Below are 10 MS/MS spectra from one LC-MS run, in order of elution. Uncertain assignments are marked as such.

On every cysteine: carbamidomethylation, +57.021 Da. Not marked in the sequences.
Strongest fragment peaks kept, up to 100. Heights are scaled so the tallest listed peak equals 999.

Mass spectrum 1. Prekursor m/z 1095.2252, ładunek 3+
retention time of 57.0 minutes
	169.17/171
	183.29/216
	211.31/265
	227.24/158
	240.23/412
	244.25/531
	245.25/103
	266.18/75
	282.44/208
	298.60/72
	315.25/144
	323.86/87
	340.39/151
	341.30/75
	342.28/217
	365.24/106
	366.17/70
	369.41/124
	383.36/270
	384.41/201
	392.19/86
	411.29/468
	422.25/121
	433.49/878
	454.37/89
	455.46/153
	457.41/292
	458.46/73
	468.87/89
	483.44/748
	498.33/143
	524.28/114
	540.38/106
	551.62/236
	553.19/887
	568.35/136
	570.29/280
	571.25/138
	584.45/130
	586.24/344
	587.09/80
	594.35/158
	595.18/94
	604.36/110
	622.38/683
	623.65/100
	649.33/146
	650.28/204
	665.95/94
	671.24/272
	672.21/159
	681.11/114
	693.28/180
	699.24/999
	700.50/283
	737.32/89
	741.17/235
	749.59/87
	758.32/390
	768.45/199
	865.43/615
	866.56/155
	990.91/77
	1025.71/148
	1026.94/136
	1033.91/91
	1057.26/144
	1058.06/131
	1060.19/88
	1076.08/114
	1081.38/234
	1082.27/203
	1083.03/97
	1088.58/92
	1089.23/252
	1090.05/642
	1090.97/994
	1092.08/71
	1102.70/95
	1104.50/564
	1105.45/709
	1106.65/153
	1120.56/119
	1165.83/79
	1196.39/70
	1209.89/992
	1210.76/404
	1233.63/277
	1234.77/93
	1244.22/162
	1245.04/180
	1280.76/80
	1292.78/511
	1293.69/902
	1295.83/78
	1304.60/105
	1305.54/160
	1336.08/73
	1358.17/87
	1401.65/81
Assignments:
244.25,y2+
315.25,y3+
483.44,y5+
584.45,y6+
768.45,y8+
865.43,y9+
433.49,y9++
468.87,y10++
1104.50,y12+
1233.63,y13+
1304.60,y14+
1033.91,y23++
1244.22,y27++
1292.78,y28++
211.31,b2+
570.29,b5+
699.24,b6+
1120.56,b10+
693.28,b13++
1025.71,b21++
1090.05,b22++
1209.89,b25++
671.24,y7+ or a6+
571.25,b5+ 13C
866.56,y9+ 13C
1234.77,y13+ 13C
Leading candidate: LPEDDEPPARPPAPAGASPLAEPAAPPSTPAAPK as its M+1 isotope
P(correct): 90%

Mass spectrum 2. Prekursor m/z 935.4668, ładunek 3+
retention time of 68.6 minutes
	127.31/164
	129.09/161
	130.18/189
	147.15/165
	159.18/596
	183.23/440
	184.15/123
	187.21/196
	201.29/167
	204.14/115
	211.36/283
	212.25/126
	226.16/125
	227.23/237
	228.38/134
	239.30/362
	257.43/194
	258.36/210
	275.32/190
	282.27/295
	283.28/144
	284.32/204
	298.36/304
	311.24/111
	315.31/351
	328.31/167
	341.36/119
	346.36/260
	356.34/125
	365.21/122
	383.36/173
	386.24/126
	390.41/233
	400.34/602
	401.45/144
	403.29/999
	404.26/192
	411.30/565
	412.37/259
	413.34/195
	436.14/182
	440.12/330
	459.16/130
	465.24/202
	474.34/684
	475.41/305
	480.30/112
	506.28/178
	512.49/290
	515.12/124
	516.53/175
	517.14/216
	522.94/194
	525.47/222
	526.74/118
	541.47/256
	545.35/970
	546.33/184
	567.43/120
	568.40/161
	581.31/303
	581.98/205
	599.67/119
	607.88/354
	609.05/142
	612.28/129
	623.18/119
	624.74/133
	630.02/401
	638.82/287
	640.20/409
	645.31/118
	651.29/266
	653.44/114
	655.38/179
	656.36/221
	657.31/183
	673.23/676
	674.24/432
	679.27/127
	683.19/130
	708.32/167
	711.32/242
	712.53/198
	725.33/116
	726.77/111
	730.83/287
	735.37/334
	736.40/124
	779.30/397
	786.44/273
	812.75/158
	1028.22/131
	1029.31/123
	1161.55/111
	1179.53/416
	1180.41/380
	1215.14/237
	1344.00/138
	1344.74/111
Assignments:
147.15,y1+
275.32,y2+
346.36,y3+
403.29,y4+
474.34,y5+
545.35,y6+
673.23,y7+
786.44,y8+
607.88,y11++
239.30,b2+
465.24,b4+
651.29,b5+
779.30,b6+
390.41,b6++
440.12,b7++
1179.53,b10+
638.82,b11++
730.83,b13++
386.24,y4-NH3+
655.38,y7-H2O+
656.36,y7-NH3+
159.18,Imm-W
404.26,y4+ 13C
546.33,y6+ 13C
1180.41,b10+ 13C
Leading candidate: THPEWQVATEPIAEWQNIQAAGAQK as its M+1 isotope
P(correct): 80%
Close rivals: something unlisted 20%

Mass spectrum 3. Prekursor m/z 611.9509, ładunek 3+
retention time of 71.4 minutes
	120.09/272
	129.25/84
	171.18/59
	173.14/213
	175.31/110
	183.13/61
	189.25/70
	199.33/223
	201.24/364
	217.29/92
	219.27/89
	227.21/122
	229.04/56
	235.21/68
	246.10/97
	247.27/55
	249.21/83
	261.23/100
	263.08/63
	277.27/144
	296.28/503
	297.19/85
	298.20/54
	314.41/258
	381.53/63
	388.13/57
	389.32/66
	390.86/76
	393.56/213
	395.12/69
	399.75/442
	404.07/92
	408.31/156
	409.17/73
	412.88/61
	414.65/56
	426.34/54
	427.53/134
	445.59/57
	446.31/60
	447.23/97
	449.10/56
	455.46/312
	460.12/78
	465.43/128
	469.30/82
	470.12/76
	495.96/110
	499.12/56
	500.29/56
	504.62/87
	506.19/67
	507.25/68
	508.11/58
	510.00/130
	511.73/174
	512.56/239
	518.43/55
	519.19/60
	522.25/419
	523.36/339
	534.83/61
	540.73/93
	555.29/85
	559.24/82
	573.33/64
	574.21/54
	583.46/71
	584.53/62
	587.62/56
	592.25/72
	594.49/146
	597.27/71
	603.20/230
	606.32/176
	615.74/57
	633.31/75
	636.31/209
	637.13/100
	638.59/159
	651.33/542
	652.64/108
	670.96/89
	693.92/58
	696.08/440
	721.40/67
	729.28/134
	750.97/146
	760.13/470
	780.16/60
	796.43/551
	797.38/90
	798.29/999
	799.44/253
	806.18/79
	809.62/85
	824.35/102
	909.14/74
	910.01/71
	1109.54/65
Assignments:
175.31,y1+
246.10,y2+
522.25,y4+
651.33,y5+
798.29,y6+
399.75,y6++
638.59,y10++
696.08,y11++
760.13,y12++
809.62,y13++
559.24,b5+
824.35,b7+
412.88,b7++
469.30,b8++
592.25,b10++
721.40,b12++
633.31,y5-H2O+
750.97,y12-H2O++
510.00,b9-H2O++
606.32,parent-H2O+++
120.09,Imm-F
799.44,y6+ 13C
Leading candidate: ESVQDENLVFEEFAR, carrying a sodium ion in place of a proton (+21.982 Da) at an undetermined site
P(correct): 90%

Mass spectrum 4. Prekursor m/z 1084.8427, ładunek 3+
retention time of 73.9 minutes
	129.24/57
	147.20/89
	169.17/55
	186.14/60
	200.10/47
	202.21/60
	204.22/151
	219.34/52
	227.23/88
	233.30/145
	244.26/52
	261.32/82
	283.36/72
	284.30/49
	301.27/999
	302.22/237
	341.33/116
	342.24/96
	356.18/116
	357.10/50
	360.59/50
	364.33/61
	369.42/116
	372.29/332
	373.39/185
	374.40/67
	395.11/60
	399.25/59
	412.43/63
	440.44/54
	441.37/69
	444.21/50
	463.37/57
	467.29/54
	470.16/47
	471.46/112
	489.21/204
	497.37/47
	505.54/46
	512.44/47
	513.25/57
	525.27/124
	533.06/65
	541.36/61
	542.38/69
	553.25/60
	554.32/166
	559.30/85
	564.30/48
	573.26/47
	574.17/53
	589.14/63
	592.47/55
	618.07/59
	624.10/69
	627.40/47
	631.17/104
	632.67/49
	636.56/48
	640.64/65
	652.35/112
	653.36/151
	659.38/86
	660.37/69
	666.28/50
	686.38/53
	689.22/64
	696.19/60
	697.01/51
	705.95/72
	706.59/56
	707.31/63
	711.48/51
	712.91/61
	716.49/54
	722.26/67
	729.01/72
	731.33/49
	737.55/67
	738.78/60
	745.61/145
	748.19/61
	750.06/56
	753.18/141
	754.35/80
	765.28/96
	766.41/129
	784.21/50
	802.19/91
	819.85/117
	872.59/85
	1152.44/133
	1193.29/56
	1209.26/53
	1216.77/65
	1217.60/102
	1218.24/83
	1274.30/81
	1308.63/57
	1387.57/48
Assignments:
147.20,y1+
204.22,y2+
301.27,y3+
372.29,y4+
471.46,y5+
631.17,y6+
745.61,y7+
1308.63,y12+
1217.60,y22++
1274.30,y23++
202.21,b2+
559.30,b6+
1216.77,b12+
541.36,b6-H2O+
261.32,a3+
Leading candidate: NSSAQAFLGPENPEEPYLDGIN(deam)YNCVAPGK
P(correct): 80%
Close rivals: NSSAQAFLGPENPEEPYLDGINYNCVAPGK as its M+1 isotope 5%; NSSAQAFLGPENPEEPYLDGINYN(deam)CVAPGK 5%

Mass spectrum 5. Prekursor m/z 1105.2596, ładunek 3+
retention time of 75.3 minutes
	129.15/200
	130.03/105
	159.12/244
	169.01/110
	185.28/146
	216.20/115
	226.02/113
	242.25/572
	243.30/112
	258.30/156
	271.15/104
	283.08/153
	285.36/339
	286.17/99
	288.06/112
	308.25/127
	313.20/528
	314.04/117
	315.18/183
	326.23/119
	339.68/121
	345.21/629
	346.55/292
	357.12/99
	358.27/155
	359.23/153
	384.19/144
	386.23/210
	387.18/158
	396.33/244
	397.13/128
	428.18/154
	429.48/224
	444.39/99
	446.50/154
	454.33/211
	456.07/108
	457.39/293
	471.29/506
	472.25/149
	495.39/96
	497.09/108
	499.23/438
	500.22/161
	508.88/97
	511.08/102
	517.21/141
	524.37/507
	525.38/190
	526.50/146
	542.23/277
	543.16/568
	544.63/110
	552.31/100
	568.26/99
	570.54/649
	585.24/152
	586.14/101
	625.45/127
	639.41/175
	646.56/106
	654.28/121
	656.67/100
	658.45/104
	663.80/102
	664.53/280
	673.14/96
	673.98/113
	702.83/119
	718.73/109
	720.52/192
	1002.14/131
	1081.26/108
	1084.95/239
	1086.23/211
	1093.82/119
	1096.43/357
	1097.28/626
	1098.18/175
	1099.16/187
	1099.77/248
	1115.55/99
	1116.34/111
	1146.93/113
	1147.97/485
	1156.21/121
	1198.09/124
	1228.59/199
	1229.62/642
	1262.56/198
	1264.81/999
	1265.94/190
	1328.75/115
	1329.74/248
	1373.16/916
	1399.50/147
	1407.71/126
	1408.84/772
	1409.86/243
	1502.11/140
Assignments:
345.21,y3+
446.50,y4+
517.21,y5+
664.53,y6+
543.16,y10++
656.67,y19+++
1096.43,y21++
1228.59,y23++
1407.71,y27++
185.28,b2+
242.25,b3+
313.20,b4+
499.23,b5+
570.54,b6+
129.15,y1-H2O+
552.31,b6-H2O+
639.41,b7-H2O+
1329.74,b13-NH3+
1328.75,y25++ or b13-H2O+
1099.16,parent-H2O+++
159.12,Imm-W
500.22,b5+ 13C
Leading candidate: LAGAWASEAYTPQGLKPVSTEAPPIIFATPTK as its M+1 isotope
P(correct): 80%
Close rivals: LAGAWASEAYTPQ(deam)GLKPVSTEAPPIIFATPTK 5%

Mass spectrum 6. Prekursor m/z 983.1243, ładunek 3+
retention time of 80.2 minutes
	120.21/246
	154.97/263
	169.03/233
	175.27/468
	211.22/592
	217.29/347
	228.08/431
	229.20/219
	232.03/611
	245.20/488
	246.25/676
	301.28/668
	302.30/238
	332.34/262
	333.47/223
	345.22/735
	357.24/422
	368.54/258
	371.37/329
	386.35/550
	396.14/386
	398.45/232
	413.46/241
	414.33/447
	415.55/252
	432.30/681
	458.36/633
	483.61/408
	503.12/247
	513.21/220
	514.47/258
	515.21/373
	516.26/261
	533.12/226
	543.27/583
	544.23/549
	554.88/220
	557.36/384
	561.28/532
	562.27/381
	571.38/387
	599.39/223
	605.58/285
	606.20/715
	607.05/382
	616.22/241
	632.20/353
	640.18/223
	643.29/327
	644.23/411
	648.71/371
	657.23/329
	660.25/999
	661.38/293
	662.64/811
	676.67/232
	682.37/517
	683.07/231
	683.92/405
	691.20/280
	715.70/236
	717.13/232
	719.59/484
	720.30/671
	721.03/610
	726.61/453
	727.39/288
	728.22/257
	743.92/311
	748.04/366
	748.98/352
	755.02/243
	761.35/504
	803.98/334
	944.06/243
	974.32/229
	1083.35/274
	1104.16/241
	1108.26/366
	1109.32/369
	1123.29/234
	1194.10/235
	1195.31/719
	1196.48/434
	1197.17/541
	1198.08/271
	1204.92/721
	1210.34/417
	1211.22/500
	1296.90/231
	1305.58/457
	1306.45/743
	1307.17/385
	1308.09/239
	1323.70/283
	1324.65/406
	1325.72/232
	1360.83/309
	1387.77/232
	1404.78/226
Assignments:
175.27,y1+
246.25,y2+
432.30,y3+
682.37,y5+
1323.70,b12+
662.64,b12++
726.61,b13++
755.02,b14++
414.33,y3-H2O+
228.08,b2+ or y2-H2O+
120.21,Imm-F
Leading candidate: ARPPGQEMVDELQGPFSYDFSYWAR as its M+1 isotope
P(correct): 80%
Close rivals: something unlisted 20%

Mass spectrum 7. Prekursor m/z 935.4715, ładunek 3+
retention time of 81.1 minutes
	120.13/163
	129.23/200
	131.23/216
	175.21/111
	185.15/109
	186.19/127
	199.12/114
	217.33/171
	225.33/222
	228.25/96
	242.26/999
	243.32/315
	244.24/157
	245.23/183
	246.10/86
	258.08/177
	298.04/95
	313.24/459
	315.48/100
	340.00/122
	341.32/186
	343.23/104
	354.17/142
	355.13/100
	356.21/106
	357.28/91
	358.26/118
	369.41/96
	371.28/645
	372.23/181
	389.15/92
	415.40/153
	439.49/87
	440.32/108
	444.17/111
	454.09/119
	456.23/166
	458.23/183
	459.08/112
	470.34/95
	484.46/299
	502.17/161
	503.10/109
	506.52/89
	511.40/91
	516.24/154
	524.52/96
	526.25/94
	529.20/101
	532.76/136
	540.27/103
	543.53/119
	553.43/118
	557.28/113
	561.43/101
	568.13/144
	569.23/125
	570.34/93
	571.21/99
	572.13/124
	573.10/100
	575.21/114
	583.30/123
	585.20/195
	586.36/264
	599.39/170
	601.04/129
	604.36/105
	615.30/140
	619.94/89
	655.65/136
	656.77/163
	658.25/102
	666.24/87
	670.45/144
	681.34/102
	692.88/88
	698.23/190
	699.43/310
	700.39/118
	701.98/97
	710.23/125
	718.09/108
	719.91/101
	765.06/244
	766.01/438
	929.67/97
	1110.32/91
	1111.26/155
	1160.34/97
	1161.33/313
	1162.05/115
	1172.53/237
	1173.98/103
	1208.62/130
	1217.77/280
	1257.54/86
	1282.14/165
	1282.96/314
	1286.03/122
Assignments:
458.23,y4+
586.36,y5+
699.43,y6+
1161.33,y21++
1282.14,y23++
242.26,b2+
1110.32,b20++
440.32,y4-H2O+
343.23,a3+
186.19,y3++ or b3++
371.28,y3+ or b3+
692.88,y12++ or y18+++
1217.77,y22++ or b22++
120.13,Imm-F
700.39,y6+ 13C
Leading candidate: LQELTGSEGQVFMEN(deam)VTQLLQSSHK
P(correct): 35%
Close rivals: LQELTGSEGQVFMENVTQ(deam)LLQSSHK 20%; LQELTGSEGQVFMENVTQLLQSSHK as its M+1 isotope 10%; LQELTGSEGQ(deam)VFMENVTQLLQSSHK 5%; something unlisted 30%

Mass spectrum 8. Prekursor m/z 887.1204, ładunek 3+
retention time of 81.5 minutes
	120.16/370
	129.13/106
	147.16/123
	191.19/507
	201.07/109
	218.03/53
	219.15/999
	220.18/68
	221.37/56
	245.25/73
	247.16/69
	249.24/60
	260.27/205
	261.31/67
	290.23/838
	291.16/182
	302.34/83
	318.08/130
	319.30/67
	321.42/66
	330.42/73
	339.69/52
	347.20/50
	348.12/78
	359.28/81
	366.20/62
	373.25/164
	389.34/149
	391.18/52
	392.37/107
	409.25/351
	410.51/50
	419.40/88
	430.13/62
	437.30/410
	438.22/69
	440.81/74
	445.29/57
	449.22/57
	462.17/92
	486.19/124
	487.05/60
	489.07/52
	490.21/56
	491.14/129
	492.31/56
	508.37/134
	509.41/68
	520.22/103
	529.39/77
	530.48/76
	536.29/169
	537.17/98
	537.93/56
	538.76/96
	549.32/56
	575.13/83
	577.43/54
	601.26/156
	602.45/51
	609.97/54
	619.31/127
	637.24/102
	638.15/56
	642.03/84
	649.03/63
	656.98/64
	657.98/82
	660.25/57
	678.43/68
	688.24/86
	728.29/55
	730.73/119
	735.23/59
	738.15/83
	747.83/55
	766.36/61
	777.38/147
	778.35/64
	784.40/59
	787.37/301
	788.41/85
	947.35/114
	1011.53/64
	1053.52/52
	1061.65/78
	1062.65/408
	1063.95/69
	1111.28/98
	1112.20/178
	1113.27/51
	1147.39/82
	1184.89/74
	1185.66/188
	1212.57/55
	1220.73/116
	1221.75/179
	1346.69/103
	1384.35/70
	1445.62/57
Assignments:
147.16,y1+
260.27,y2+
373.25,y3+
601.26,y5+
947.35,y8+
1147.39,y10+
1346.69,y12+
1011.53,y18++
1220.73,y22++
219.15,b2+
290.23,b3+
437.30,b4+
536.29,b5+
637.24,b6+
784.40,b7+
656.98,b12++
129.13,y1-H2O+
201.07,b2-H2O+
619.31,b6-H2O+
766.36,b7-H2O+
191.19,a2+
409.25,a4+
508.37,a5+
486.19,y4+ or b9++
787.37,y7+ or y14++
120.16,Imm-F
438.22,b4+ 13C
602.45,y5+ 13C
638.15,b6+ 13C
Leading candidate: AFAFVTFADDKVAQSLCGEDLIIK as its M+1 isotope
P(correct): 55%
Close rivals: AFAFVTFADDKVAQ(deam)SLCGEDLIIK 20%; something unlisted 25%

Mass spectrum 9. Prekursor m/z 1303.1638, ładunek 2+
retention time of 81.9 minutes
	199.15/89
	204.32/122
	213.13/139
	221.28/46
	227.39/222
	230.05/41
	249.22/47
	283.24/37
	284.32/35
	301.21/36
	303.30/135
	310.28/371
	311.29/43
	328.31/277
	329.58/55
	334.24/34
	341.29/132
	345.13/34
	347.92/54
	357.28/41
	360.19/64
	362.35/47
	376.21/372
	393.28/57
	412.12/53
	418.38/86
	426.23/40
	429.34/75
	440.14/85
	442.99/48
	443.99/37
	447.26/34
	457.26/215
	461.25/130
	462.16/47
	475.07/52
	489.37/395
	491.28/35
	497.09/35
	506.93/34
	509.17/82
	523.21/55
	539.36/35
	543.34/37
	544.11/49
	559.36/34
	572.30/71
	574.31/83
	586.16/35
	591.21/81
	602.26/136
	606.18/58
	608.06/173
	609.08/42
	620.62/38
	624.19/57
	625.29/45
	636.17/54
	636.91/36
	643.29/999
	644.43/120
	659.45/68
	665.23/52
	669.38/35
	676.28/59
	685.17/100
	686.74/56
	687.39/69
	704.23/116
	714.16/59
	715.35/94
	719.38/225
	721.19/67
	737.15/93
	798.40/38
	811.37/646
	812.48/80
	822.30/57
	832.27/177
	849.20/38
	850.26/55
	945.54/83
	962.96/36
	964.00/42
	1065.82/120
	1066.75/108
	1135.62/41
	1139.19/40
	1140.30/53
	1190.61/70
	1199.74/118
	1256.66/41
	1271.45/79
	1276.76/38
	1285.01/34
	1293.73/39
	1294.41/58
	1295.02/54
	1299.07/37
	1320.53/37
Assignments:
204.32,y2+
303.30,y3+
418.38,y4+
643.29,y6+
811.37,y8+
1199.74,y11+
227.39,b2+
328.31,b3+
572.30,b5+
687.39,b6+
310.28,b3-H2O+
457.26,b4-H2O+
669.38,b6-H2O+
945.54,b8-H2O+
199.15,a2+
659.45,a6+
644.43,y6+ 13C
812.48,y8+ 13C
Leading candidate: LLTFPDYLPCSVM(ox)LQPAPQDVGK
P(correct): 99%

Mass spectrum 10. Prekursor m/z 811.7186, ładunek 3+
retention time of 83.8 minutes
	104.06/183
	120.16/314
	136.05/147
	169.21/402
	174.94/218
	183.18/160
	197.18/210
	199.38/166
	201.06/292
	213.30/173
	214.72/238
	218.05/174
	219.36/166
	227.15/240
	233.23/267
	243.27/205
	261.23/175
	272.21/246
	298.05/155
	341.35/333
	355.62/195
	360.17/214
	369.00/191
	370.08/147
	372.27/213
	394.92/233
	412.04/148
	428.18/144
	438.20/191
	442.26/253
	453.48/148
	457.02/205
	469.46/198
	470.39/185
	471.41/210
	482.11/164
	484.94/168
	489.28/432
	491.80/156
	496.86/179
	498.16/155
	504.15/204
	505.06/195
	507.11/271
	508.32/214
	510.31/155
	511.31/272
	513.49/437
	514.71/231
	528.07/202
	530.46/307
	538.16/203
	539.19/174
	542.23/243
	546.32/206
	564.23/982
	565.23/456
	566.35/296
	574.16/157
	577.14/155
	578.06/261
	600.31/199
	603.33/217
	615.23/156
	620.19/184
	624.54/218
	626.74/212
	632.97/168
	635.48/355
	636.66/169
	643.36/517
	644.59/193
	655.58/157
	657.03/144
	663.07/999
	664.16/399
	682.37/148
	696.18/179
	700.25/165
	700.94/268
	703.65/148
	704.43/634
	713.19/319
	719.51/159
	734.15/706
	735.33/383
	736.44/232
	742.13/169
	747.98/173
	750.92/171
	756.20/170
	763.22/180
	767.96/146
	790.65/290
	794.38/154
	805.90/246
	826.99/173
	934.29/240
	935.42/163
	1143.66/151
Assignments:
174.94,y1+
507.11,y4+
564.23,y5+
663.07,y6+
734.15,y7+
934.29,y9+
703.65,y13++
713.19,b5+
700.25,b11++
104.06,Imm-M
120.16,Imm-F
136.05,Imm-Y
565.23,y5+ 13C
664.16,y6+ 13C
735.33,y7+ 13C
935.42,y9+ 13C
Leading candidate: FIECYIAEQNMVSIAVGCATR as its M+1 isotope
P(correct): 40%
Close rivals: FIECYIAEQN(deam)MVSIAVGCATR 30%; FIECYIAEQ(deam)NMVSIAVGCATR 10%; something unlisted 20%

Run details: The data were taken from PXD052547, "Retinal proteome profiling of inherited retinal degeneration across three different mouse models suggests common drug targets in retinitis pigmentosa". Sample organism: Mus musculus. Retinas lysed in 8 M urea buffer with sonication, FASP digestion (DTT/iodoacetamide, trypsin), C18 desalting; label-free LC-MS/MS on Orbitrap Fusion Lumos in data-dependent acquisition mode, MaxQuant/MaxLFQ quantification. The sample: material: retina; genotype: RhoP23H/WT heterozygous; health: retinitis pigmentosa model (autosomal dominant). Digestion: trypsin. Acquisition details: instrument Orbitrap Fusion Lumos, fragmentation HCD. Fragment tolerance: 0.5 m/z.